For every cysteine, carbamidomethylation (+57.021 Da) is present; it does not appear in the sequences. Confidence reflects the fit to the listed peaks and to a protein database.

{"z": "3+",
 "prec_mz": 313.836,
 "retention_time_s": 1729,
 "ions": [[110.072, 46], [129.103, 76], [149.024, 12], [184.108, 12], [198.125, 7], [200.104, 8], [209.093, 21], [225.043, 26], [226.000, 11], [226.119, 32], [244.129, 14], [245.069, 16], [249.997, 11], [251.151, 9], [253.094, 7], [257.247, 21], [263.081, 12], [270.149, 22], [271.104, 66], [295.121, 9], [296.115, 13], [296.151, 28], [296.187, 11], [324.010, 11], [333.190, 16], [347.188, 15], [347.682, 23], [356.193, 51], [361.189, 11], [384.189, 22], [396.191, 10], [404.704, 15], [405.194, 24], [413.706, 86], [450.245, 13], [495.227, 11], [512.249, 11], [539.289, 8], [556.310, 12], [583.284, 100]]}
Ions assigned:
271.10 → y(2)
384.19 → y(3)
512.25 → y(4)
583.28 → y(5)
356.19 → y(6)²⁺
413.71 → y(7)²⁺
556.31 → b(5)
253.09 → y(2)-H2O
347.19 → y(6)-H2O²⁺
347.68 → y(6)-NH3²⁺
404.70 → y(7)-H2O²⁺
405.19 → y(7)-NH3²⁺
539.29 → b(5)-NH3
200.10 → int(AQ)
244.13 → int(DK)
251.15 → int(IH)
450.25 → int(AQIH)
110.07 → Imm-H
Best match: LDKAQIHD [near certain]
Matched intensity: 57%
Cleavages seen: 6 of 7

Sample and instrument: This one is from Homo sapiens. Fragmentation used: HCD.